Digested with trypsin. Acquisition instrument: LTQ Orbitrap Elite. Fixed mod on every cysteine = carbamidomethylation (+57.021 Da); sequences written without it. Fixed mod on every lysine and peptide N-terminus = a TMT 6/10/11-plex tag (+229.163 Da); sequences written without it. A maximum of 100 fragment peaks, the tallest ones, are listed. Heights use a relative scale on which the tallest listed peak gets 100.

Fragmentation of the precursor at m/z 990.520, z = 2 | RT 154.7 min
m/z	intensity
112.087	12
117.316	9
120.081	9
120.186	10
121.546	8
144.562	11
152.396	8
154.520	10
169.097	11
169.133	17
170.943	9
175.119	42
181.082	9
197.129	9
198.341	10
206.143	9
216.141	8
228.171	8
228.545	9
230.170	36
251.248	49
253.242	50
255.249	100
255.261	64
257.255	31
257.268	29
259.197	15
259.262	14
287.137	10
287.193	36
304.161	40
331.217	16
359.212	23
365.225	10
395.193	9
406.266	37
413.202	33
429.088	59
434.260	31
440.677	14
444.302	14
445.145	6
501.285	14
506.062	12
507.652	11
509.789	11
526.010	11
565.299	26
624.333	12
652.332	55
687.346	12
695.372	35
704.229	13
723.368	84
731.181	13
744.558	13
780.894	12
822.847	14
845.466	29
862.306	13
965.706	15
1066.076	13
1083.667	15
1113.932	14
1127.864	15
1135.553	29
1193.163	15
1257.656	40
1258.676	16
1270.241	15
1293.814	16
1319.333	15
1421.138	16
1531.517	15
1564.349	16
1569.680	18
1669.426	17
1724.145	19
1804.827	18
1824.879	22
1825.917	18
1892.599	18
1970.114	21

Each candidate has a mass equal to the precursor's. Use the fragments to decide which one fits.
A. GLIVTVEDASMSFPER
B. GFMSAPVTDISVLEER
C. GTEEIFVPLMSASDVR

Option B: GFMSAPVTDISVLEER.

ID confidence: very strong, 99%
Annotated peaks: y1 (175.119), y2 (304.161), y7 (845.466), y11 (1257.656), b1 (287.193), b2 (434.260), b3 (565.299), b4 (652.332), b5 (723.368), b9 (1135.553), y2-NH3 (287.137), a1 (259.197), a2 (406.266), a4 (624.333), a5 (695.372), internal PVTD (413.202), R-NH3 immonium (112.087), F immonium (120.081), whole tag (230.170)